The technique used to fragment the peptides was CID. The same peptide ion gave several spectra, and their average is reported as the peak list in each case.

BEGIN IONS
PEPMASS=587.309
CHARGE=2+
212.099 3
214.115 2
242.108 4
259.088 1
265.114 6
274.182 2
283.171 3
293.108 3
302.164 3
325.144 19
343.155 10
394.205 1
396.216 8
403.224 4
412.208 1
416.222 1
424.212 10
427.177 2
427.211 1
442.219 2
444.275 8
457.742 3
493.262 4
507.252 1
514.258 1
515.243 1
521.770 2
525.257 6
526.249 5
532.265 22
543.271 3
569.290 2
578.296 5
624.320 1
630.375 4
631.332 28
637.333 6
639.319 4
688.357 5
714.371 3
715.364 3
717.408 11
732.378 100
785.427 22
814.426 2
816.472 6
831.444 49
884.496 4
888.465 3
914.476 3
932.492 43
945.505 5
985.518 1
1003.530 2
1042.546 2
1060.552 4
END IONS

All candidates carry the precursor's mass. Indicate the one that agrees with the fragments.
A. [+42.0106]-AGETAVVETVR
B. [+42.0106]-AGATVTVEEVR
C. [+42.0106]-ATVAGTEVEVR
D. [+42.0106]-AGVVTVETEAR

[+42.0106]-AGATVTVEEVR, candidate B.

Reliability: high, 99%
Fragment ions: 214.115 [a3] | 242.108 [b3] | 259.088 [int(EE)] | 274.182 [y2] | 302.164 [int(TVT)] | 325.144 [b4-H2O] | 343.155 [b4] | 403.224 [y3] | 416.222 [y7 2+] | 424.212 [b5-H2O] | 442.219 [b5] | 457.742 [y8-H2O 2+] | 493.262 [y9-H2O 2+] | 514.258 [y4-H2O] | 515.243 [y4-NH3] | 521.770 [y10-H2O 2+] | 525.257 [b6-H2O] | 532.265 [y4] | 543.271 [b6] | 578.296 [p-H2O 2+] | 624.320 [b7-H2O] | 631.332 [y5] | 714.371 [y6-H2O] | 715.364 [y6-NH3] | 732.378 [y6] | 814.426 [y7-NH3] | 831.444 [y7] | 914.476 [y8-H2O] | 932.492 [y8] | 985.518 [y9-H2O] | 1003.530 [y9] | 1042.546 [y10-H2O] | 1060.552 [y10]